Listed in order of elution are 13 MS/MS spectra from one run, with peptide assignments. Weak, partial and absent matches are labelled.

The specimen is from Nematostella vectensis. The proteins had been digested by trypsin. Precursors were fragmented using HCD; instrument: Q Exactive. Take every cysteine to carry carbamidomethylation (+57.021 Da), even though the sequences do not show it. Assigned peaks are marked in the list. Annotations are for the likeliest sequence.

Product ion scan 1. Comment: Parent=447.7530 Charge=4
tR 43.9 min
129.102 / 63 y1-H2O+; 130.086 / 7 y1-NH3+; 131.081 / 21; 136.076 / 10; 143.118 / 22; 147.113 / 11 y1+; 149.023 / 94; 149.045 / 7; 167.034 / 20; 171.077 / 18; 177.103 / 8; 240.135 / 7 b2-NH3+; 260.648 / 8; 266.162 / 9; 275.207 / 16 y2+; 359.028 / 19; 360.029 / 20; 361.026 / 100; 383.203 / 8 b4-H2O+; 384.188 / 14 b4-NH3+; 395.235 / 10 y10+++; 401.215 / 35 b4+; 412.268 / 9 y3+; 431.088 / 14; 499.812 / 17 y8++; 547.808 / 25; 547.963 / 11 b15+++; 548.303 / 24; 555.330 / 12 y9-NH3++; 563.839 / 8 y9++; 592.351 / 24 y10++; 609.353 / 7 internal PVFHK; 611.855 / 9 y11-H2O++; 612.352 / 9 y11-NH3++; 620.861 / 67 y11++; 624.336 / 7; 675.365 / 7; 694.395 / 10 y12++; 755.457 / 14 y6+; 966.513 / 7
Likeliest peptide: KQSGFGGQTK(me)PVFHKK
Est. probability: 0.85
Modified residues: methylation on K10
Calculated monoisotopic mass: 1786.9842 Da
Explained intensity: 46%
Protein match: 60S ribosomal protein L44 (NEMVEDRAFT_v1g188356, A7SD22)

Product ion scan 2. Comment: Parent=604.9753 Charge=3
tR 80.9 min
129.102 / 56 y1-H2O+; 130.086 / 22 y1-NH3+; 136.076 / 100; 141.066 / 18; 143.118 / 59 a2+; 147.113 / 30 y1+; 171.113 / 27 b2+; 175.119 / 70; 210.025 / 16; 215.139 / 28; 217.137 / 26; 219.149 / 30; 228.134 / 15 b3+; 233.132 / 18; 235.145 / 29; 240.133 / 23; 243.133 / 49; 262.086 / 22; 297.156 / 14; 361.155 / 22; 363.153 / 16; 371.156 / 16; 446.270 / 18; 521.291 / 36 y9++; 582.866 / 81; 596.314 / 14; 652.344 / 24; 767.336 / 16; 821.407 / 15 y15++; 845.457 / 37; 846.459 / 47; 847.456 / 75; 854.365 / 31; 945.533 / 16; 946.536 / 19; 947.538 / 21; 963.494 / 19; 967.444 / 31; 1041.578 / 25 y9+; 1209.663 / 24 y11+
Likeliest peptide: AVGCQSPAPFTHLLGEK at M+1
Est. probability: 0.90
Modified residues: only the fixed ones
Calculated monoisotopic mass: 1810.9036 Da
Explained intensity: 25%
Protein match: tRNA (uracil(54)-C(5))-methyltransferase (NEMVEDRAFT_v1g199029, A7RLV9)

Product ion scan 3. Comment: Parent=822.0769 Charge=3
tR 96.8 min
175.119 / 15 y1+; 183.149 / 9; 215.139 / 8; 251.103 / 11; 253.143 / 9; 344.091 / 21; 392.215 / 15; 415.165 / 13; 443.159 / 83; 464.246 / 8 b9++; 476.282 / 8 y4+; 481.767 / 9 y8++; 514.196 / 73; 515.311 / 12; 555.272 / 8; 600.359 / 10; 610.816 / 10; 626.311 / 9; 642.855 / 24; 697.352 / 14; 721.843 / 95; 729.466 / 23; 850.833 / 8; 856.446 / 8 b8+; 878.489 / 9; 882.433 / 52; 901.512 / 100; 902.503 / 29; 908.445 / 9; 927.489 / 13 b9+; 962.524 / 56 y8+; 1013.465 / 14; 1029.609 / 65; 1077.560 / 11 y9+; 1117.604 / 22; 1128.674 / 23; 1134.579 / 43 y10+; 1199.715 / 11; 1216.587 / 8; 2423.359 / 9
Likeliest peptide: KSAQEIQAAGACIGDPFEISTIR at M+2
Est. probability: 0.90
Modified residues: only the fixed ones
Calculated monoisotopic mass: 2461.2271 Da
Explained intensity: 18%
Protein match: Cytosol aminopeptidase domain-containing protein (NEMVEDRAFT_v1g189660, A7SGM8)

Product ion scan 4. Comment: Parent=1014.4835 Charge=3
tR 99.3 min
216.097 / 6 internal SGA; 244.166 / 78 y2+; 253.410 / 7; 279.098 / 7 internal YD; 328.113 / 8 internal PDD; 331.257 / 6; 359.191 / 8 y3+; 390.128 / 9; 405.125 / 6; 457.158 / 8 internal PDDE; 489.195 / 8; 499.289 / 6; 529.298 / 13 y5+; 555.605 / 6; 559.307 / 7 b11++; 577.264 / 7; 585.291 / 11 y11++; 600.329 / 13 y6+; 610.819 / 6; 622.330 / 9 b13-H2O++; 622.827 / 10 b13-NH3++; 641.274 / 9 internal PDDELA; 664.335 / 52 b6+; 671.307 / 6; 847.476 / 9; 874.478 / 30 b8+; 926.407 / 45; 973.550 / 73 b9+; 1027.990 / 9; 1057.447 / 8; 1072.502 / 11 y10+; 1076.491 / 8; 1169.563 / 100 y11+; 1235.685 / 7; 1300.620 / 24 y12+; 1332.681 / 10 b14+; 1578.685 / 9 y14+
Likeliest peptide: VLQHGEPLVGSSGAEYDMPDDELAGLDPK at M+2
Est. probability: 0.90
Modified residues: none
Calculated monoisotopic mass: 3038.4179 Da
Explained intensity: 76%
Protein match: TATA-binding protein-associated factor 172 (NEMVEDRAFT_v1g169525, A7SE43)

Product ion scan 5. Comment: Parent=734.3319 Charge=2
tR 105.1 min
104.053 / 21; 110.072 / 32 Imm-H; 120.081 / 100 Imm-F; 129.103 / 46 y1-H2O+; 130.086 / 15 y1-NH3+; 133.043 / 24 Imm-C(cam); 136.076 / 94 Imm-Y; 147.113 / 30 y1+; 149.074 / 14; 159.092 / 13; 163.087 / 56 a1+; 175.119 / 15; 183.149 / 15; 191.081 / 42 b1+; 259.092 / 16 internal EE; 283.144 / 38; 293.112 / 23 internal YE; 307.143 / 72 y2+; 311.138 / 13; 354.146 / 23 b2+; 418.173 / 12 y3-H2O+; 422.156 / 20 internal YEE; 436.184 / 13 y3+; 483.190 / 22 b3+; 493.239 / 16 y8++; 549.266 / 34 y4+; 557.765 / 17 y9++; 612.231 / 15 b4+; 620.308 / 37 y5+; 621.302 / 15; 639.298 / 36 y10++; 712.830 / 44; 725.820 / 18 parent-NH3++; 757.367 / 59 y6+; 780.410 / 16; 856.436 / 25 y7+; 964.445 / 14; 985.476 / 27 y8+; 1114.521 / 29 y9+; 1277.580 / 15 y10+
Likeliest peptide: (carb)-FYEEVHALECK
Est. probability: 0.90
Modified residues: carbamylation on the N-terminus
Calculated monoisotopic mass: 1466.6500 Da
Explained intensity: 82%
Protein match: Nucleosome assembly protein 1-like 1 (NEMVEDRAFT_v1g236778, A7RZK7)

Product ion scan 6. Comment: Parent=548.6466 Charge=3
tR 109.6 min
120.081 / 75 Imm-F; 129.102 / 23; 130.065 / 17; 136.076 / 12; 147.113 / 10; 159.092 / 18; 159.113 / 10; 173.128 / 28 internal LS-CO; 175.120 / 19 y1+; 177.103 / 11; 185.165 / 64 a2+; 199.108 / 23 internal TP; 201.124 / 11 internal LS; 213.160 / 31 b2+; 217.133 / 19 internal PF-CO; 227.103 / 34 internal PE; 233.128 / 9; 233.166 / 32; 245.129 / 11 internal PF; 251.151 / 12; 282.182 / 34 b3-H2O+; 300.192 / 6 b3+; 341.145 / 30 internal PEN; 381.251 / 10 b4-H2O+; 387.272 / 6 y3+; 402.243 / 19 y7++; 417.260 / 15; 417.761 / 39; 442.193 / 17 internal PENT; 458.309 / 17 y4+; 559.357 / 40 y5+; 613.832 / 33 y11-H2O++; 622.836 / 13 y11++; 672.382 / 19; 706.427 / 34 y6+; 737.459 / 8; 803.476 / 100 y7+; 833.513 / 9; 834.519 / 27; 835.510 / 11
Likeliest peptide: VLSVPENTPFTAVLR at M+1
Est. probability: 0.99
Modified residues: none
Calculated monoisotopic mass: 1641.9090 Da
Explained intensity: 71%
Protein match: Ubiquitin-fold modifier 1 (NEMVEDRAFT_v1g87714, A7RN57)

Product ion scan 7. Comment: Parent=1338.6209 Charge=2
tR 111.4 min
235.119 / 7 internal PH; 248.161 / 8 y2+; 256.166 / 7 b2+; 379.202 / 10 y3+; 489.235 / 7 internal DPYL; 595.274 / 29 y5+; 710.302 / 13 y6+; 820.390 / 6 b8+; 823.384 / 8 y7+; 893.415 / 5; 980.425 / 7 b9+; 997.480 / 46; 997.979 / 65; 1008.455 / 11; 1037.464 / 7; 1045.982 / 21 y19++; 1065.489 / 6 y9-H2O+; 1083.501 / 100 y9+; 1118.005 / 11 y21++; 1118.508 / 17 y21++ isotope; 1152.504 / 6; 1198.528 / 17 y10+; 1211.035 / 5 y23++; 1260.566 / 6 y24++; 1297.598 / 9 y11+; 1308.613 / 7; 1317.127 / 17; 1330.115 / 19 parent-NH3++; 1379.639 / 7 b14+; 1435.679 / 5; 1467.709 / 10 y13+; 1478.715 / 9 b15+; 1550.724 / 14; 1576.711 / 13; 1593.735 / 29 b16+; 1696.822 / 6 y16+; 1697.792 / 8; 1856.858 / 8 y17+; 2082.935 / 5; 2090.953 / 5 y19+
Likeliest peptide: (carb)-LVADGSPHCGTAGIVDPYLDSEMTK
Est. probability: 0.70

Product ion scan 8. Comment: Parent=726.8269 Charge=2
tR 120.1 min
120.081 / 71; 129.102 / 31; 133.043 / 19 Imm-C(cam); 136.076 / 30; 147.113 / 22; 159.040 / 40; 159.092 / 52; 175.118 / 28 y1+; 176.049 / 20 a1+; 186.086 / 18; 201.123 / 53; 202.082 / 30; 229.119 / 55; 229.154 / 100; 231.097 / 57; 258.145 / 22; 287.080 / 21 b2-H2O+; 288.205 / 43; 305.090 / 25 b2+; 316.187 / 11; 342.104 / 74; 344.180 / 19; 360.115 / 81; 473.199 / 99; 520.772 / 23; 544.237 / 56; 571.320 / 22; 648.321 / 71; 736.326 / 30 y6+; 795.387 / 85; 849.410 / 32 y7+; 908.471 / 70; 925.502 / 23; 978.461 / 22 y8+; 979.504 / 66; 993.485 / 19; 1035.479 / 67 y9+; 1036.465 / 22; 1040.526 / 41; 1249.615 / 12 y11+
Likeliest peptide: (carb)-CTLGEITEAMER
Est. probability: 0.85
Modified residues: carbamylation on the N-terminus
Calculated monoisotopic mass: 1451.6385 Da
Explained intensity: 16%
Protein match: methylmalonyl-CoA mutase (NEMVEDRAFT_v1g238314, A7RHJ6)

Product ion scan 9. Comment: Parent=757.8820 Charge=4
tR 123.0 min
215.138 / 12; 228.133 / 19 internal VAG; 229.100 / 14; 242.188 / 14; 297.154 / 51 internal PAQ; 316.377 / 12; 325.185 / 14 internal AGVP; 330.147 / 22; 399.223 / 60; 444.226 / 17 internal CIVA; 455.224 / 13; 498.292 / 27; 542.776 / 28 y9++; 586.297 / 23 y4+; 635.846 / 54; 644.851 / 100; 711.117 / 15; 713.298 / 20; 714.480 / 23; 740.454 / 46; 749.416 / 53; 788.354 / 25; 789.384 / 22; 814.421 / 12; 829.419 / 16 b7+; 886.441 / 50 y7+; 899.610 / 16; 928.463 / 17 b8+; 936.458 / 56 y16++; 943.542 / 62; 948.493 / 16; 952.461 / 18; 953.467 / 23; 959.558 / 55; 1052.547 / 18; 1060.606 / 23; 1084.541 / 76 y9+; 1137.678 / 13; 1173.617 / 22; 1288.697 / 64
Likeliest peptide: VVLDECIVAGVPAQFSEQPTNSVTYFR at M+2
Est. probability: 0.60

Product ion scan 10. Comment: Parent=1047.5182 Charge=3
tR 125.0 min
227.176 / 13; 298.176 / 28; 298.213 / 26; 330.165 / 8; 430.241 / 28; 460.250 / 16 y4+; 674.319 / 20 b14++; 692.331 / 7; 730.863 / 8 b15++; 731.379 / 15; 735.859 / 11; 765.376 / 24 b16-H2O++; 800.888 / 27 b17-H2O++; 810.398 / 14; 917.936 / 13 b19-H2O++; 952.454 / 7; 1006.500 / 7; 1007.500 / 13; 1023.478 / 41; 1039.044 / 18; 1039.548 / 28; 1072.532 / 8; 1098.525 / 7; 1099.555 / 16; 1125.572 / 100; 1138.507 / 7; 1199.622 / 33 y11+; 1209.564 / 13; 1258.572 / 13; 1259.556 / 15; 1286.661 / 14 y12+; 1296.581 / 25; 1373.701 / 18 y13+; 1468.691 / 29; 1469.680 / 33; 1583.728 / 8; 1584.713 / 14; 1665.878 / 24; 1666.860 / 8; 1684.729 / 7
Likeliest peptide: DASSALAHTGAHLDLSAFSSPEELASLGLDR at M+2
Est. probability: 0.60

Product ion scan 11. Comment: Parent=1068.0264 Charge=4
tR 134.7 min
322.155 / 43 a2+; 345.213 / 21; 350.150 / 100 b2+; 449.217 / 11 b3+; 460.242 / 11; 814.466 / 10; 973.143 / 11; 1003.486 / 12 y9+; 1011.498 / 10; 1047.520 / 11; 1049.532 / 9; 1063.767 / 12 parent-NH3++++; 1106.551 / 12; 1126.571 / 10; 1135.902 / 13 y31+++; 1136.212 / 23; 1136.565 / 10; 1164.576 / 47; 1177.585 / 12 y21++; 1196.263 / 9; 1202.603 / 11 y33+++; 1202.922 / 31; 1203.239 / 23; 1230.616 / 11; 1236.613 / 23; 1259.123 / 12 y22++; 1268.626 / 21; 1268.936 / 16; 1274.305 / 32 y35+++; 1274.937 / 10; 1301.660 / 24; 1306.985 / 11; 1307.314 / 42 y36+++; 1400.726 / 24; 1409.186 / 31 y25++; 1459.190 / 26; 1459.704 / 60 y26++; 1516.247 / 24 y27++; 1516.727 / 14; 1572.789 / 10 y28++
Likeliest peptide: YWVNTLSSSSLLTNADYTN(deam)HQIADLSEKLEQAESQVGR
Est. probability: 0.50
Next best: YWVNTLSSSSLLTNADYTNHQ(deam)IADLSEKLEQAESQVGR - 0.20; YWVNTLSSSSLLTN(deam)ADYTNHQIADLSEKLEQAESQVGR - 0.05

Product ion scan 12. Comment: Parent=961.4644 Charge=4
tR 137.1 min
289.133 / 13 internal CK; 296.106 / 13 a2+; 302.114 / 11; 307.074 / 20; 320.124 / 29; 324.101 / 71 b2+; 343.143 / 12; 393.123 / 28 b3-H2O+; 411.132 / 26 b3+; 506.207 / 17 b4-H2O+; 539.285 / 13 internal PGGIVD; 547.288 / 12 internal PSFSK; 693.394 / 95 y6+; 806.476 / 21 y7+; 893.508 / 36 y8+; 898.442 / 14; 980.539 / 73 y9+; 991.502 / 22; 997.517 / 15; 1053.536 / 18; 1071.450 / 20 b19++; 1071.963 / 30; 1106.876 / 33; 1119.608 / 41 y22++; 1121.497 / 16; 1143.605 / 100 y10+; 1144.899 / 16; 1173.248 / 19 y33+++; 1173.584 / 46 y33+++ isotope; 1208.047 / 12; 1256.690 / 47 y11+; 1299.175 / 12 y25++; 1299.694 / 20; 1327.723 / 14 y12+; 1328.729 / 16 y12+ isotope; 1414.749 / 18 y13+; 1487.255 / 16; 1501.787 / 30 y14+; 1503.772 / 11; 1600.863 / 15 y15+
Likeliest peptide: YCSLCSVCDVACKPGGIVDVVSSAIYSSLPSFSKK at M+2
Est. probability: 0.90
Modified residues: only the fixed ones
Calculated monoisotopic mass: 3839.8242 Da
Explained intensity: 73%
Protein match: Sarcoplasmic reticulum histidine-rich calcium-binding protein (NEMVEDRAFT_v1g232294, A7RUU1)

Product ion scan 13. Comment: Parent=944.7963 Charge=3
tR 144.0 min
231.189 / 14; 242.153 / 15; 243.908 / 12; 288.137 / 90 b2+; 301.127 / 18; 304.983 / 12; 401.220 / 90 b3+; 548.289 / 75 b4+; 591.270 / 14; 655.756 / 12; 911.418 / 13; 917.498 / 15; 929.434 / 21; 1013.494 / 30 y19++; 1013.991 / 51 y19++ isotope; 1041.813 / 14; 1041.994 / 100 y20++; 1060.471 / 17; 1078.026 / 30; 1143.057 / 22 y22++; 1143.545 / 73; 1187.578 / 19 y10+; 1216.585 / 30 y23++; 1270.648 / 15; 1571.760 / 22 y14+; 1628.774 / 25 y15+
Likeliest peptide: (carb)-IMLFMAGPATQGPGMVADNELKNPMR
Est. probability: 0.40